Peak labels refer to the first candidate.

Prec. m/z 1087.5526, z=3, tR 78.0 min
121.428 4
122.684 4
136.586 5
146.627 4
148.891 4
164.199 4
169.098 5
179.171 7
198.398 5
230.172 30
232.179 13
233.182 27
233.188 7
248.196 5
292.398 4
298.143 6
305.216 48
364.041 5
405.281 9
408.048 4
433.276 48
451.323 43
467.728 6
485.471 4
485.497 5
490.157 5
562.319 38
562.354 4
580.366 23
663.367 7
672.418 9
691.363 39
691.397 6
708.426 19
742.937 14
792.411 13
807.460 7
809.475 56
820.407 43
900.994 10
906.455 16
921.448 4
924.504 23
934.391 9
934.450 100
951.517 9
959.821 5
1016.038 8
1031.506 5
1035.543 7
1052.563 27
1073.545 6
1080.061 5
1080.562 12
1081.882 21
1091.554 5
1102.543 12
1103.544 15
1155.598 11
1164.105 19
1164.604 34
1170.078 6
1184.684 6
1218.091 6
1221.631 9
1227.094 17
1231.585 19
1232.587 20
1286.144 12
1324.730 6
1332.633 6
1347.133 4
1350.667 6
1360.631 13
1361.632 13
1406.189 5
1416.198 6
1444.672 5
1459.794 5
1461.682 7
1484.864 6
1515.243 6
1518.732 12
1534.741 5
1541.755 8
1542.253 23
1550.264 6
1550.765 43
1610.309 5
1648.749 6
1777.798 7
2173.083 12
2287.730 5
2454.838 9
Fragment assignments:
451.32 y(1)
580.37 y(2)
708.43 y(3)
809.48 y(4)
924.50 y(5)
1052.56 y(6)
1484.86 y(7)
742.94 y(7)++
807.46 y(8)++
1080.06 y(13)++
1164.11 y(15)++
433.28 b(1)
562.32 b(2)
691.36 b(3)
820.41 b(4)
934.45 b(5)
1031.51 b(6)
1102.54 b(7)
1231.59 b(8)
1360.63 b(9)
1461.68 b(10)
562.35 y(2)-H2O
691.40 y(3)-NH3
1035.54 y(6)-NH3
1155.60 y(15)-NH3++
1406.19 y(19)-NH3++
1332.63 b(18)-NH3++
405.28 a(1)
663.37 a(3)
792.41 a(4)
906.46 a(5)
1081.88 precursor-NH3+++
169.10 int(PA)
298.14 int(PAE)
305.22 intact tag
1080.56 y(13)++ isotope
1103.54 b(7) isotope
1164.60 y(15)++ isotope
1232.59 b(8) isotope
1361.63 b(9) isotope
Best hit: (tmtpro)-QEEENPAEETGEEK(tmtpro)QDTQEK(tmtpro) (secure)
PTMs: a TMTpro tag on the N-terminus, a TMTpro tag on K14 and a TMTpro tag on K20
Elemental formula: C117[13C]21H221N29[15N]6O54
Precursor error: +6.4 ppm
Bond coverage: 18 of 19
Protein's organism: Mus musculus

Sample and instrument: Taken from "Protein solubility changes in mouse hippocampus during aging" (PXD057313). This sample is of Mus musculus origin. The study examines how protein solubility changes in the mouse hippocampus during aging, profiling soluble and insoluble protein fractions. Samples from different ages and fractions were labelled with 18-plex TMT, pooled, and fractionated by basic pH reverse phase chromatography, so each run holds all conditions. Sample details: run type: fraction series; material: hippocampus; fraction: 7. Proteins were digested with trypsin. The spectra come from Orbitrap Exploris 480, and fragmentation was by HCD.